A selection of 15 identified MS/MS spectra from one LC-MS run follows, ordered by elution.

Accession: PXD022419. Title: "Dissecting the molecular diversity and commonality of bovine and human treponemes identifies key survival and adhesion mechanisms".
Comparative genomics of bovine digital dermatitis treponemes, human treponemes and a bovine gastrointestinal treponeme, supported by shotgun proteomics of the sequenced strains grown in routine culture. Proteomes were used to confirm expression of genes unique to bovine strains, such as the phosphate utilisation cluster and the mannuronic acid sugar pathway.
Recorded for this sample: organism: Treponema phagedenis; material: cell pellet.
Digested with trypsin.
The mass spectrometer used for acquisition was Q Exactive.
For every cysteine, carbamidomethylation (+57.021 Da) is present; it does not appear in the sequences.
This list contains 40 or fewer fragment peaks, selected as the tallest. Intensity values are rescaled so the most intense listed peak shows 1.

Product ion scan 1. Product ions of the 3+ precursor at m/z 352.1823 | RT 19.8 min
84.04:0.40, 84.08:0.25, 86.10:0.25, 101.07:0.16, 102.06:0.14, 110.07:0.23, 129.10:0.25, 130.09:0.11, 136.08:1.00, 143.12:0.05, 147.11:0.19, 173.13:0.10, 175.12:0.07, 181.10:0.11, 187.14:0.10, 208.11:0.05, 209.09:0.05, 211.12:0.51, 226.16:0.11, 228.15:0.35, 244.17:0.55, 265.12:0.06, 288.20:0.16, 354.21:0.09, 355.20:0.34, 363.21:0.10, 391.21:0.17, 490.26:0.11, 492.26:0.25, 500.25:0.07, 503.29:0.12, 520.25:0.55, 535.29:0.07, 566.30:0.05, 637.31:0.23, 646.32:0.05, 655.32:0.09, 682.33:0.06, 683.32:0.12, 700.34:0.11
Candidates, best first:
1. ARYEYQPK 0.99
Assignments: y1 = 147.11, y2 = 244.17, y4 = 535.29, b2 = 228.15, b3 = 391.21, b4 = 520.25, b5 = 683.32, y1-H2O = 129.10, y1-NH3 = 130.09, y2-H2O = 226.16, y3-H2O = 354.21, y3-NH3 = 355.20, y5-H2O = 646.32, b2-NH3 = 211.12, a3 = 363.21, a4 = 492.26, a5 = 655.32, E-H2O immonium = 84.04, K-NH3 immonium = 84.08, Q immonium = 101.07, E immonium = 102.06, Y immonium = 136.08

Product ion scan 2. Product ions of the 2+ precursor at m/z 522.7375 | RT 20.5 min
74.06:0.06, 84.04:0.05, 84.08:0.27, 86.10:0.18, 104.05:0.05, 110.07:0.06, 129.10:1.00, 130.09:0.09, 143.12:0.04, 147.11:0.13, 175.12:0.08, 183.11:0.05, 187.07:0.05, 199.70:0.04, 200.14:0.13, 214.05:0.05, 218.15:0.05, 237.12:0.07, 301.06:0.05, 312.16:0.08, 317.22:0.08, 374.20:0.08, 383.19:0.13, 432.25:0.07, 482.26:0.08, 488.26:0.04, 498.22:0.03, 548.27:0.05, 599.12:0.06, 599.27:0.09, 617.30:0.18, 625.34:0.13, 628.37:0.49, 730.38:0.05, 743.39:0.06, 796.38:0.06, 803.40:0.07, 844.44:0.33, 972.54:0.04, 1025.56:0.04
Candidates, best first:
1. TM[Oxidation]TFSQDAK 0.90
Assignments: y1 = 147.11, y2 = 218.15, y5 = 548.27, y7 = 796.38, y1-H2O = 129.10, y1-NH3 = 130.09, a1 = 74.06, Q-NH3 immonium = 84.04, K-NH3 immonium = 84.08, M immonium = 104.05
Looks chimeric with: AKTDPVDAVK (2+), giving b2 = 200.14, y3 = 317.22, y4 = 432.25, y6 = 628.37, y7 = 743.39, y8 = 844.44, y9 = 972.54

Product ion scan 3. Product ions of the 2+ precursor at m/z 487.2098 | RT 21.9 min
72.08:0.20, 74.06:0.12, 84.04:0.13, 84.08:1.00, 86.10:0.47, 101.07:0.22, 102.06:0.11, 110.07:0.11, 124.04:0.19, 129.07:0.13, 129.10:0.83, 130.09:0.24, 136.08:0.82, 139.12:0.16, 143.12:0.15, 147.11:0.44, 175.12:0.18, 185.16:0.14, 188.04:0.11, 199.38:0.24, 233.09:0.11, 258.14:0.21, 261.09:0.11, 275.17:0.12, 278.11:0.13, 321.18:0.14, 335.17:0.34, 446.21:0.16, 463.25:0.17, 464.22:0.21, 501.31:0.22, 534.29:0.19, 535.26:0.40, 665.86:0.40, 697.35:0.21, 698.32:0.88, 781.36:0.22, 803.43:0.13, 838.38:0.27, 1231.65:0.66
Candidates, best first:
1. AGM[Oxidation]YAEGMK 0.85
2. SGMYAEGMK 0.10
The fragments do not clearly separate these candidates.
Assignments under the best match: y1 = 147.11, y3 = 335.17, y4 = 464.22, y5 = 535.26, y6 = 698.32, b2 = 129.07, y1-H2O = 129.10, y1-NH3 = 130.09, y4-H2O = 446.21, y7-CH4SO = 781.36, y8-CH4SO = 838.38, a2 = 101.07, E-H2O immonium = 84.04, K-NH3 immonium = 84.08, E immonium = 102.06, Y immonium = 136.08
Looks chimeric with: YNYAAASSK (2+), giving b2 = 278.11, y3 = 321.18, y5 = 463.25, y6 = 534.29, y7 = 697.35

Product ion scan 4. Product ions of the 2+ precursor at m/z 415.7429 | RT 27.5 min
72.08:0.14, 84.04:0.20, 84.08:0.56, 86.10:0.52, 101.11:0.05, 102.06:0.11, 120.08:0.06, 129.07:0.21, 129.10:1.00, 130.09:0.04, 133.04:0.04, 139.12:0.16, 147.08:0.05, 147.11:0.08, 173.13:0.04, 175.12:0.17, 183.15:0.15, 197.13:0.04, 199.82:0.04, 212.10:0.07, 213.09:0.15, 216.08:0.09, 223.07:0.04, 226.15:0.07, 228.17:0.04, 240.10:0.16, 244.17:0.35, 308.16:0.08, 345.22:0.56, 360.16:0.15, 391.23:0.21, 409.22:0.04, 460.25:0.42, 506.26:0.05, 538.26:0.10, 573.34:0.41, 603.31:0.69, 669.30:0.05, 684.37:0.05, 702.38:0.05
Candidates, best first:
1. KVPDFPK 0.99
Assignments: y1 = 147.11, y2 = 244.17, y3 = 391.23, y4 = 506.26, y5 = 603.31, y6 = 702.38, b2 = 228.17, b6 = 684.37, y1-H2O = 129.10, y1-NH3 = 130.09, y2-H2O = 226.15, a1 = 101.11, int. PDF = 360.16, V immonium = 72.08, K-NH3 immonium = 84.08, F immonium = 120.08

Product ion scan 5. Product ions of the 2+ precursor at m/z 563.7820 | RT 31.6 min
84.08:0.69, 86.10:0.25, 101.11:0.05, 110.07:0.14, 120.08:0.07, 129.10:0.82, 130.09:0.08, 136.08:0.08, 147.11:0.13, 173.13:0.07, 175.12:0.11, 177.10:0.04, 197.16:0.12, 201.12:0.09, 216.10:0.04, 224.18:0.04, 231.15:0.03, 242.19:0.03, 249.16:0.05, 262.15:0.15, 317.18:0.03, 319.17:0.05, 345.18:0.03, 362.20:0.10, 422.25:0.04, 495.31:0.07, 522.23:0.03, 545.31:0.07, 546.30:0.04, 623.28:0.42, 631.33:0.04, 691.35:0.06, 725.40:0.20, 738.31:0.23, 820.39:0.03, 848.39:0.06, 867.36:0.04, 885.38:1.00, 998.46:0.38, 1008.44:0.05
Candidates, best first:
1. KIFDTMESR 0.99
Assignments: y1 = 175.12, y2 = 262.15, y4 = 522.23, y5 = 623.28, y6 = 738.31, y7 = 885.38, y8 = 998.46, b2 = 242.19, y7-H2O = 867.36, b2-H2O = 224.18, a1 = 101.11, K-NH3 immonium = 84.08, L/I immonium = 86.10, F immonium = 120.08

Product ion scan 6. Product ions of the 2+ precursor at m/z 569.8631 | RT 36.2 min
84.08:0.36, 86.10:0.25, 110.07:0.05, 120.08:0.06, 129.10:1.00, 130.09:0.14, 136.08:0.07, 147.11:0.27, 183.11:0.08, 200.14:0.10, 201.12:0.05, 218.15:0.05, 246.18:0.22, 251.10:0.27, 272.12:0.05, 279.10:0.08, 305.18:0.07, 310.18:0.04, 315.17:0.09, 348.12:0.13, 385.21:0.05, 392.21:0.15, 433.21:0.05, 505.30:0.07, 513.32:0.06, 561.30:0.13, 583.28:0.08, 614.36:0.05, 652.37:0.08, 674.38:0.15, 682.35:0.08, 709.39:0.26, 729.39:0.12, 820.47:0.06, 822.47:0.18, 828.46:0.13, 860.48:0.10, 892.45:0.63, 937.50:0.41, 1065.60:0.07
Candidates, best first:
1. IPVNVELVKK 0.90
Assignments: y1 = 147.11, y9++ = 513.32, b6 = 652.37, y1-H2O = 129.10, y1-NH3 = 130.09, K-NH3 immonium = 84.08, L/I immonium = 86.10

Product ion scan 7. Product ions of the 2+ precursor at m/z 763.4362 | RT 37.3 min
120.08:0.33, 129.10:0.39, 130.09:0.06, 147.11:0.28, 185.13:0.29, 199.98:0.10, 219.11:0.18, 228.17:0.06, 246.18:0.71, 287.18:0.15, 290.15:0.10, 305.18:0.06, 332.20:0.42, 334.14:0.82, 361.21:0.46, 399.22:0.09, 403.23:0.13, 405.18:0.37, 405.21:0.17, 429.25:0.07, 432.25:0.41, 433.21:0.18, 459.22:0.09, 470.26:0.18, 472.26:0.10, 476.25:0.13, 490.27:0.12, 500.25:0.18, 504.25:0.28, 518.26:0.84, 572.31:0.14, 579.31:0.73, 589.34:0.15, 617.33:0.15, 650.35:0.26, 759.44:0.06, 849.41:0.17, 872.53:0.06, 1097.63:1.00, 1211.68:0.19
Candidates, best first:
1. SVKNPQLVEVVASR 0.90
Assignments: y7 = 759.44, y8 = 872.53, y10 = 1097.63, y11 = 1211.68, b4 = 429.25

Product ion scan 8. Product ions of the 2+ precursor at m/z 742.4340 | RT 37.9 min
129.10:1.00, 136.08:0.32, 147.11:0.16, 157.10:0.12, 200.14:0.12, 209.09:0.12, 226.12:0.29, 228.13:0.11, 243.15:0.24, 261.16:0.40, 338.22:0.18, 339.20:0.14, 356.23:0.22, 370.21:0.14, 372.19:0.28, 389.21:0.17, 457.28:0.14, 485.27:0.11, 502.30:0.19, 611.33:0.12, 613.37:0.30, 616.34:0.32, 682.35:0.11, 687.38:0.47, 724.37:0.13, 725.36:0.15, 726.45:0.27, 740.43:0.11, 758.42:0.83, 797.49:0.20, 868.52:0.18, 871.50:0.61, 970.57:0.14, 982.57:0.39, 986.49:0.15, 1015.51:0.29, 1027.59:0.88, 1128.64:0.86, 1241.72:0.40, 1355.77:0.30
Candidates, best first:
1. KNITGVIAANIQNK 0.99
Assignments: y1 = 147.11, y2 = 261.16, y3 = 389.21, y4 = 502.30, y5 = 616.34, y6 = 687.38, y7 = 758.42, y8 = 871.50, y9 = 970.57, y10 = 1027.59, y11 = 1128.64, y12 = 1241.72, y13 = 1355.77, b2 = 243.15, b3 = 356.23, b4 = 457.28, b6 = 613.37, b7 = 726.45, b8 = 797.49, b9 = 868.52, b10 = 982.57, y1-H2O = 129.10, y3-NH3 = 372.19, y4-NH3 = 485.27, b2-NH3 = 226.12, b3-H2O = 338.22, b3-NH3 = 339.20, int. GV = 157.10, int. NI-CO = 200.14, int. NI = 228.13, int. IAAN = 370.21

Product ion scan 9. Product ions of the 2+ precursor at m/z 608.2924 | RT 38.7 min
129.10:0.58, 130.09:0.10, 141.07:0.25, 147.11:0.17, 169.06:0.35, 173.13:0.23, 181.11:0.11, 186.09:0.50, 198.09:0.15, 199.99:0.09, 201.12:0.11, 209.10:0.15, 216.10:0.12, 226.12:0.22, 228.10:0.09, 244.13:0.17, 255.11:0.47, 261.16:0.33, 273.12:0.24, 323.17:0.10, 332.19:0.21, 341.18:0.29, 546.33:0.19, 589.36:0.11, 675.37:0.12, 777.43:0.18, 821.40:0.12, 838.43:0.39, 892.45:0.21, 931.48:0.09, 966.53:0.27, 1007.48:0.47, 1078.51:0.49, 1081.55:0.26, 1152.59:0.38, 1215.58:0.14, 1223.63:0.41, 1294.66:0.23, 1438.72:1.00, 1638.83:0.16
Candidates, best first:
1. HADDIEAAFAR 0.90
Assignments: y7 = 777.43, y8 = 892.45, y9 = 1007.48, y10 = 1078.51, b2 = 209.10, a2 = 181.11, precursor = 1215.58
Looks chimeric with: ANSLGSAAADKYETLANK (3+), giving y1 = 147.11, b2 = 186.09, y2 = 261.16, b3 = 273.12, y3 = 332.19, y5 = 546.33, y6 = 675.37, y7 = 838.43, y8 = 966.53, y9 = 1081.55, y10 = 1152.59, y11 = 1223.63, y12 = 1294.66, y14 = 1438.72, y16 = 1638.83

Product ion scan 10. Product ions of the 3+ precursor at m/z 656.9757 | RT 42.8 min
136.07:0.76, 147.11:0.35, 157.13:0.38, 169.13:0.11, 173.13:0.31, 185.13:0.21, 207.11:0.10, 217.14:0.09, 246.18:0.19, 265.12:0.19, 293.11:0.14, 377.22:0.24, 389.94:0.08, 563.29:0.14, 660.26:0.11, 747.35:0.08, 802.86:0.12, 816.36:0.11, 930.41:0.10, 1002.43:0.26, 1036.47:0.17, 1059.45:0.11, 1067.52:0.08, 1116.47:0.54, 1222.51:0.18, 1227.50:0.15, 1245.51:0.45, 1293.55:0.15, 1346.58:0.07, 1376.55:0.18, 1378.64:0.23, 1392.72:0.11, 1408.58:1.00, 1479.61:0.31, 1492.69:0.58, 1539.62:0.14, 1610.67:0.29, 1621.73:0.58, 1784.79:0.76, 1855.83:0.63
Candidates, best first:
1. LAYENGERPFNDADMVK 0.99
Assignments: y1 = 147.11, y2 = 246.18, y3 = 377.22, y5 = 563.29, y9 = 1036.47, y12 = 1378.64, y13 = 1492.69, y14 = 1621.73, y15 = 1784.79, y16 = 1855.83, b2 = 185.13, y14-NH3++ = 802.86, a2 = 157.13, int. YE-CO = 265.12, int. YE = 293.11, int. PFNDAD = 660.26

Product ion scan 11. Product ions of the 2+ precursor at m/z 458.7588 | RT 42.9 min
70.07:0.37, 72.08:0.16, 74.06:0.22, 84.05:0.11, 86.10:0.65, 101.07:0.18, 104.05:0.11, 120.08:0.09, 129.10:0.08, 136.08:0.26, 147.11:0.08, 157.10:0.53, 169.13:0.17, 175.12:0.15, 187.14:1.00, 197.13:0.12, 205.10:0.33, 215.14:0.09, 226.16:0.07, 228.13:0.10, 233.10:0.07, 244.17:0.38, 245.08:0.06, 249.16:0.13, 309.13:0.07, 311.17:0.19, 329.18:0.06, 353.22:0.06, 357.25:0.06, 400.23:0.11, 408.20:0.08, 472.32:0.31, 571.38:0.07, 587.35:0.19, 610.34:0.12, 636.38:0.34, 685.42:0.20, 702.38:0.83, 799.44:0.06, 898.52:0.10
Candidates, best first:
1. TIDDLALR 0.99
Assignments: y1 = 175.12, y4 = 472.32, y5 = 587.35, y6 = 702.38, b2 = 215.14, b2-H2O = 197.13, a1 = 74.06, a2 = 187.14, L/I immonium = 86.10

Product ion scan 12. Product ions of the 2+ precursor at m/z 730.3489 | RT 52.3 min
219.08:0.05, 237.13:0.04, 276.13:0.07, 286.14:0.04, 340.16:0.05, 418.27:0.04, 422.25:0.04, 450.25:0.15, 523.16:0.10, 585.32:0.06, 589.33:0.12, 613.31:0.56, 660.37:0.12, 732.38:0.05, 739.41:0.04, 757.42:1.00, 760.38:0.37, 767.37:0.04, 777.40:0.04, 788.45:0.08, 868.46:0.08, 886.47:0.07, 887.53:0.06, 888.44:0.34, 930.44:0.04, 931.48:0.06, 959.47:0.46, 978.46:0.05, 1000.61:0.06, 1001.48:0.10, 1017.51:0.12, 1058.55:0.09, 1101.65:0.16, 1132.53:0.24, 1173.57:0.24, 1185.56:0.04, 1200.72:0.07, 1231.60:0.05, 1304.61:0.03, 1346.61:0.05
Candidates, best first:
1. LPTM[Oxidation]AYMFENVK 0.90
Assignments: y6 = 767.37, y7 = 930.44, y8 = 1001.48, y11 = 1346.61, y10-CH4SO = 1185.56

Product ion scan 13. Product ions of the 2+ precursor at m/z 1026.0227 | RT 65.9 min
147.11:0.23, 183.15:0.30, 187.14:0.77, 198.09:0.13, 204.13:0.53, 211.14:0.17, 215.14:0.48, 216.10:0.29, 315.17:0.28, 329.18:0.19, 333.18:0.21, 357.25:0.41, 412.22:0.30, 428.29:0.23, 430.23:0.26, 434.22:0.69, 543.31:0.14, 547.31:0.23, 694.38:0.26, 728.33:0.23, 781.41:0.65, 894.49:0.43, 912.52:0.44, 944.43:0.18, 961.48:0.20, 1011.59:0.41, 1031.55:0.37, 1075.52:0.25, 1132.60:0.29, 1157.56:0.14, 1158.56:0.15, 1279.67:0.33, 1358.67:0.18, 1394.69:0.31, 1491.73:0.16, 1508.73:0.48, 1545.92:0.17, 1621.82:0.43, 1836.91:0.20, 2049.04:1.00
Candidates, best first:
1. TLNTLNDFTHLSFITEGK 0.99
Assignments: y1 = 147.11, y2 = 204.13, y3 = 333.18, y4 = 434.22, y5 = 547.31, y6 = 694.38, y7 = 781.41, y8 = 894.49, y9 = 1031.55, y10 = 1132.60, y11 = 1279.67, y12 = 1394.69, y13 = 1508.73, y14 = 1621.82, y16 = 1836.91, b2 = 215.14, b3 = 329.18, b4 = 430.23, b5 = 543.31, b10 = 1157.56, y3-H2O = 315.17, b4-H2O = 412.22, a2 = 187.14, int. NT-H2O = 198.09, int. NT = 216.10, b10 iso1 = 1158.56

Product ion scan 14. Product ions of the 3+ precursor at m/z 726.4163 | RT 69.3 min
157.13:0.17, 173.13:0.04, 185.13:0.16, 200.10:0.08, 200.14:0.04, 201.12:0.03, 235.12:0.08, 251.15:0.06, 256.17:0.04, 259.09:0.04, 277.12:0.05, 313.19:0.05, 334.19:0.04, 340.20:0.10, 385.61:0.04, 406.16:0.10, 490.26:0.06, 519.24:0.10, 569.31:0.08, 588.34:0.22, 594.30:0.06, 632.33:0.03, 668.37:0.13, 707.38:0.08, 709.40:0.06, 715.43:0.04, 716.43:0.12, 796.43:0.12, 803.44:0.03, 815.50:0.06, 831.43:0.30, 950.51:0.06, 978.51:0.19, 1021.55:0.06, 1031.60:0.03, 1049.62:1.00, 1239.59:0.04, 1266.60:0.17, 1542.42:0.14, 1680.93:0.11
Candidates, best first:
1. ALAQLFEELIPHVKPGVSTK 0.90
Assignments: y6 = 588.34, y7 = 716.43, y8 = 815.50, y10 = 1049.62, y15 = 1680.93, b2 = 185.13, b3 = 256.17, y10-H2O = 1031.60, a2 = 157.13, int. AQ = 200.10, int. PH = 235.12, int. EE = 259.09, int. FE = 277.12, int. LAQ = 313.19, int. PHV = 334.19, int. FEE = 406.16, int. LFEE = 519.24

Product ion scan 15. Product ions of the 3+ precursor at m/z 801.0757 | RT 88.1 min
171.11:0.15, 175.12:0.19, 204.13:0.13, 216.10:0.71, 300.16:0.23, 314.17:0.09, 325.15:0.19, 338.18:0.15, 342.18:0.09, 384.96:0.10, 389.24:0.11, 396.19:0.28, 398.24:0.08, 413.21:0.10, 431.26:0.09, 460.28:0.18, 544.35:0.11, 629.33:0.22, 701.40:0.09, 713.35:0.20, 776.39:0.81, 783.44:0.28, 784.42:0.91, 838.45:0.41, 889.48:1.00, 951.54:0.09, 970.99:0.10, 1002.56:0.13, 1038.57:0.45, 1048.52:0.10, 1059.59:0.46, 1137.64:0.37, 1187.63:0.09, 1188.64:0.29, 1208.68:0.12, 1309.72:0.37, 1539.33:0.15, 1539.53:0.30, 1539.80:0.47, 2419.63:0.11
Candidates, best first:
1. SQVFSTAADGQTAVSIHVLQGER 0.90
Assignments: y1 = 175.12, y6 = 701.40, y7 = 838.45, y8 = 951.54, y9 = 1038.57, y10 = 1137.64, y11 = 1208.68, y12 = 1309.72, b2 = 216.10, int. SIH = 338.18, int. VLQG = 398.24
Looks chimeric with: VAELQGILGASATVDR (2+), giving b2 = 171.11, b3 = 300.16, y8 = 776.39, y9 = 889.48, y10 = 1002.56, y11 = 1059.59